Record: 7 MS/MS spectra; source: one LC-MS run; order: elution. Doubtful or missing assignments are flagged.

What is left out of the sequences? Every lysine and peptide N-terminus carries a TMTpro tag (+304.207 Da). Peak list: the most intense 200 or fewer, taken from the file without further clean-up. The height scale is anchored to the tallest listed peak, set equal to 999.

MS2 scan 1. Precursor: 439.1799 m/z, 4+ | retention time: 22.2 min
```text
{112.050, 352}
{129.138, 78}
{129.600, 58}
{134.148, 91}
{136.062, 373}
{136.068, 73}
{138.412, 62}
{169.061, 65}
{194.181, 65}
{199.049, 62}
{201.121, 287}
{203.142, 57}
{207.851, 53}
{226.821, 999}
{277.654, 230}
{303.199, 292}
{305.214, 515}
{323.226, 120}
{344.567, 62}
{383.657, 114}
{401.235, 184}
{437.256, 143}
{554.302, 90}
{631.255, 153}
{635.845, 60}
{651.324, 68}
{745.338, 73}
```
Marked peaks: no assignments
Shortlist: no confident match

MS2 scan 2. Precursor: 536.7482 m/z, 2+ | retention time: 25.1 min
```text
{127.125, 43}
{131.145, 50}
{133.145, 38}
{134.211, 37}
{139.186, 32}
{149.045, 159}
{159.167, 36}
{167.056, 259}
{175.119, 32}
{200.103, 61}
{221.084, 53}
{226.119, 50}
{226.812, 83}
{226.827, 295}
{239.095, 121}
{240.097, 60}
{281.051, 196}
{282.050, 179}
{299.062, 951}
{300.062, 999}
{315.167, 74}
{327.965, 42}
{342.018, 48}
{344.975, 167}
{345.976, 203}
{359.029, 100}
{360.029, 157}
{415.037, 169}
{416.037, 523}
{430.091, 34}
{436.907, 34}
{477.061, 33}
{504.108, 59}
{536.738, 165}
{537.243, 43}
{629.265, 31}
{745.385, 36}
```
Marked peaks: no assignments
Shortlist: no reliable match

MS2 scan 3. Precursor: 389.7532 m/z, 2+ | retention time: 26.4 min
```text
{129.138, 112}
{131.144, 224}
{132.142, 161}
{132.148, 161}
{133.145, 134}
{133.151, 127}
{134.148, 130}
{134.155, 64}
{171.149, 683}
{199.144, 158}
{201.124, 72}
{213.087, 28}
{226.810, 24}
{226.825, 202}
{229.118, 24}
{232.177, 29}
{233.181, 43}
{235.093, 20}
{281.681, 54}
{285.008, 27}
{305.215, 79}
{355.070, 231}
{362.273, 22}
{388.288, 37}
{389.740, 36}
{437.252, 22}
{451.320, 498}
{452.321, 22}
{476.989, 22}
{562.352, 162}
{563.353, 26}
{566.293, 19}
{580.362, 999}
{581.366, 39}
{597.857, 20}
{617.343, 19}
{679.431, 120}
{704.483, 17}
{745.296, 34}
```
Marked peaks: no assignments
Shortlist: unassigned

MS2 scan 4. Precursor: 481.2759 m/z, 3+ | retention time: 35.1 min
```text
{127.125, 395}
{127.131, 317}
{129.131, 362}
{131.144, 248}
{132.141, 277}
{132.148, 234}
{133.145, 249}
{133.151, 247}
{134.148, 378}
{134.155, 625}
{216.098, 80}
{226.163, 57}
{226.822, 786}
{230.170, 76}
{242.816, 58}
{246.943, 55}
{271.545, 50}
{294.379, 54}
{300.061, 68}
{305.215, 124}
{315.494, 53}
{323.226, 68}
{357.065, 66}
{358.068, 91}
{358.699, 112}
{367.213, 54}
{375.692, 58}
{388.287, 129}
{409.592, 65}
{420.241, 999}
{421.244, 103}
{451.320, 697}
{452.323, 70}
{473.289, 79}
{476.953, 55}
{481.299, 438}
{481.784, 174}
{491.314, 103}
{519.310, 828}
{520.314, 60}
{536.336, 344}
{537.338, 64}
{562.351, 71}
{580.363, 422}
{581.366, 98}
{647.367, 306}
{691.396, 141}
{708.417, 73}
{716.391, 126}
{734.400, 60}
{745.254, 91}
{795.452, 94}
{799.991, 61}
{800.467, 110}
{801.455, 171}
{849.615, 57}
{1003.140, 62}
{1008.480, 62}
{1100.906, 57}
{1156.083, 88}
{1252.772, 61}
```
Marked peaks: 451.320 y1, 226.163 y1++, 580.363 y2, 708.417 y3, 795.452 y4, 420.241 b1, 519.310 b2, 647.367 b3, 734.400 b4, 562.351 y2-H2O, 691.396 y3-NH3, 716.391 b4-H2O, 491.314 a2, 216.098 QS internal, 305.215 whole tag, 127.125 reporter, 127.131 reporter, 129.131 reporter, 131.144 reporter, 132.141 reporter, 132.148 reporter, 133.145 reporter, 133.151 reporter, 134.148 reporter, 134.155 reporter, 421.244 b1 isotope, 452.323 y1 isotope, 520.314 b2 isotope, 581.366 y2 isotope
Shortlist:
* DVQSQEK - 95%
Modifications: only the fixed ones
Formula: C49[13C]14H106N12[15N]4O21
Explained intensity: 67%
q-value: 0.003
Organism: Bdellovibrio bacteriovorus

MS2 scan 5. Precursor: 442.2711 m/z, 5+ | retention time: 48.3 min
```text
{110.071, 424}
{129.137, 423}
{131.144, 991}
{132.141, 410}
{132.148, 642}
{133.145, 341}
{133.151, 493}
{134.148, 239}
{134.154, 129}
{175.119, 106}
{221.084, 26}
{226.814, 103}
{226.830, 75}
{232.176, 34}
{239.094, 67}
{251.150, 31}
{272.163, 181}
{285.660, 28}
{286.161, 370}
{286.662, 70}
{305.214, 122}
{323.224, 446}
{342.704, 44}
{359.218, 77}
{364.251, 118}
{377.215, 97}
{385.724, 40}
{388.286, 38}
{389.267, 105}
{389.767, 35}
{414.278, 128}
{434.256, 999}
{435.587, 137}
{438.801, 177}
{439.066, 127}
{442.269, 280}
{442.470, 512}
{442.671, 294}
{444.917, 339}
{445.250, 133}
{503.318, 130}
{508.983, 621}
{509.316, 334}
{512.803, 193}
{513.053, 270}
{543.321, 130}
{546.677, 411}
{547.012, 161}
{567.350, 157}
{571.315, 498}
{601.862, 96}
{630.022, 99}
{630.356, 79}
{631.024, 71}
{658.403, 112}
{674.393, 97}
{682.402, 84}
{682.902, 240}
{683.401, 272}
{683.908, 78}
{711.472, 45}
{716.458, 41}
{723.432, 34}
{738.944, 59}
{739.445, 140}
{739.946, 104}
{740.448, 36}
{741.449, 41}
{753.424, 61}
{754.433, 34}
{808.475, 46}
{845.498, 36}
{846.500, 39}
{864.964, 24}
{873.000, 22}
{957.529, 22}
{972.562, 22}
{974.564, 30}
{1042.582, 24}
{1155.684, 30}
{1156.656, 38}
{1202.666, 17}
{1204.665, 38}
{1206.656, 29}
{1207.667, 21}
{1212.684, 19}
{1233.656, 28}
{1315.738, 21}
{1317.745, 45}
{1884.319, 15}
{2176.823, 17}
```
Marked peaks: no assignments
Shortlist: unknown

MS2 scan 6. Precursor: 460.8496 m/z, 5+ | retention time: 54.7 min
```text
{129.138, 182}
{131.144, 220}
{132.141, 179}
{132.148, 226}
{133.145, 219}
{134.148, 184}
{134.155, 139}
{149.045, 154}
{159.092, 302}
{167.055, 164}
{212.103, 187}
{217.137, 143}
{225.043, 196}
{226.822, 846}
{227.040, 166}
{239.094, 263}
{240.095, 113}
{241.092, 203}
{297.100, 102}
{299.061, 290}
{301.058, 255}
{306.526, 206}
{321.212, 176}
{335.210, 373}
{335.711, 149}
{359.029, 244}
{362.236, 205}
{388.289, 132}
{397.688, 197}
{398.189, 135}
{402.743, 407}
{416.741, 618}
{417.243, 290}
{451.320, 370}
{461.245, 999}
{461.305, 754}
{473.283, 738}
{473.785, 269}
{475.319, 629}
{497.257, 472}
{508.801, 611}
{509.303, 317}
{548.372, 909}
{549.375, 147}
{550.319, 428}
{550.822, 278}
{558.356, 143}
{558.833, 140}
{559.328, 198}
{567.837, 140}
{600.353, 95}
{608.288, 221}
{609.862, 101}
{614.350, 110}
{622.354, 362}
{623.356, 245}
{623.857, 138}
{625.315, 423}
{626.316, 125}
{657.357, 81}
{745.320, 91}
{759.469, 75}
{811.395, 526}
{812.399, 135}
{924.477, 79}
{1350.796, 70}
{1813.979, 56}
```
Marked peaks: 497.257 y4, 625.315 y5, 811.395 y6, 924.477 y7, 335.210 b3++, 416.741 b4++, 473.283 b5++, 508.801 b6++, 559.328 b7++, 608.288 y5-NH3, 397.688 y6-NH3++, 550.319 b7-H2O++, 614.350 b8-H2O++, 159.092 imm W, 129.138 reporter, 131.144 reporter, 132.141 reporter, 132.148 reporter, 133.145 reporter, 134.148 reporter, 134.155 reporter, 335.711 b3++ isotope, 398.189 y6-NH3++ isotope, 417.243 b4++ isotope, 473.785 b5++ isotope, 509.303 b6++ isotope, 550.822 b7-H2O++ isotope, 626.316 y5 isotope, 812.399 y6 isotope
Shortlist:
* RAHYLATQMIWQANHR - 99%
Modifications: only the fixed ones
Formula: C96[13C]7H159N31[15N]2O25S
Explained intensity: 45%
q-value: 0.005
Organism: Bdellovibrio bacteriovorus

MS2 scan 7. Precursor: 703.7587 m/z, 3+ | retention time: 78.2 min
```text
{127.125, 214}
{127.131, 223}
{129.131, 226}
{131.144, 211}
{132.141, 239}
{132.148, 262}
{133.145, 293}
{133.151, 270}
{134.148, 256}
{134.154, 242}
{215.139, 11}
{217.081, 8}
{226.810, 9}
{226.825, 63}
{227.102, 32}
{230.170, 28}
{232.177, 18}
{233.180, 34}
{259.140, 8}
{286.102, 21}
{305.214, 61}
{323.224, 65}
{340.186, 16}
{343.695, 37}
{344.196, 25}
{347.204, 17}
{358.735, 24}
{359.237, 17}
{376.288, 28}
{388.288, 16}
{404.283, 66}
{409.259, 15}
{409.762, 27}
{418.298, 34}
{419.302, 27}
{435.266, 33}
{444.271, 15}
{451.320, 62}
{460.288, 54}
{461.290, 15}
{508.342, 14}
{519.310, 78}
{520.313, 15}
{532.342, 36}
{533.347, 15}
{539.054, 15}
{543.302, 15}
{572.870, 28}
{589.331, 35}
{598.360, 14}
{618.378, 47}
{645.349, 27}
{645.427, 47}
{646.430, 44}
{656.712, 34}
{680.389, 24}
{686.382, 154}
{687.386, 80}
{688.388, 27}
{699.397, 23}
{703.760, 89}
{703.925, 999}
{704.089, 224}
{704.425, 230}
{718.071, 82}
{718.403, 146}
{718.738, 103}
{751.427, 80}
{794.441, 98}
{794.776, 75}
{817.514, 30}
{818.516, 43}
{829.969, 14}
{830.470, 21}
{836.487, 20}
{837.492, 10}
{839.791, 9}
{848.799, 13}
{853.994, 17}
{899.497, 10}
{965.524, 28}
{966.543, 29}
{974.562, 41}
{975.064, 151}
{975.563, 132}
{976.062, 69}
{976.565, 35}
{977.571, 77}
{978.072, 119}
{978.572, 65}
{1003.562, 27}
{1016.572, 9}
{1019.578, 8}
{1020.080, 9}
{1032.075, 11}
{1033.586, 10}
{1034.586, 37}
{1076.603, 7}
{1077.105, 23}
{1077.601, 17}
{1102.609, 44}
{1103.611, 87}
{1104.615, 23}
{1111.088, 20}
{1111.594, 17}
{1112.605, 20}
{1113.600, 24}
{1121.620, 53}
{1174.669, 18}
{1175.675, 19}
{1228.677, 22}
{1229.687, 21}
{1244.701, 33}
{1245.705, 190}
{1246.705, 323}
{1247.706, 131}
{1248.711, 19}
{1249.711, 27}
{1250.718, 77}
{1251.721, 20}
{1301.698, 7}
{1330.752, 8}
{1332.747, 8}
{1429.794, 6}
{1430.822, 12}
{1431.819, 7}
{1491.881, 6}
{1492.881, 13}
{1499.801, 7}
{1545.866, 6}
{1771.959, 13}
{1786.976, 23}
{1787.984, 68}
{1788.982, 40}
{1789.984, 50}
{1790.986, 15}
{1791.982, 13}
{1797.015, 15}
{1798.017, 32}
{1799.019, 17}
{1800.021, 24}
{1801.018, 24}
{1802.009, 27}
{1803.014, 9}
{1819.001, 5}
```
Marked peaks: 451.320 y1, 572.870 y4++, 1491.881 y7, 404.283 b1, 519.310 b2, 618.378 b3, 836.487 b5, 965.524 b6, 829.969 b9++, 376.288 a1, 703.760 precursor+++, 305.214 whole tag, 127.125 reporter, 127.131 reporter, 129.131 reporter, 131.144 reporter, 132.141 reporter, 132.148 reporter, 133.145 reporter, 133.151 reporter, 134.148 reporter, 134.154 reporter, 520.313 b2 isotope, 830.470 b9++ isotope, 837.492 b5 isotope
Shortlist:
* VDVFAEFNKK - 60%

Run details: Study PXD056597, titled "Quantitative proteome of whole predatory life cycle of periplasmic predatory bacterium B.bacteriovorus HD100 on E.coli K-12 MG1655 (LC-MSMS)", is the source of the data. This sample is of Bdellovibrio bacteriovorus HD100 origin. Sample conditions: strain: HD100 and K-12 MG1655; material: cell pellet; genotype: wild type; medium: Ca/HEPES buffer. For digestion, trypsin was used. Acquisition instrument: Orbitrap Fusion Lumos.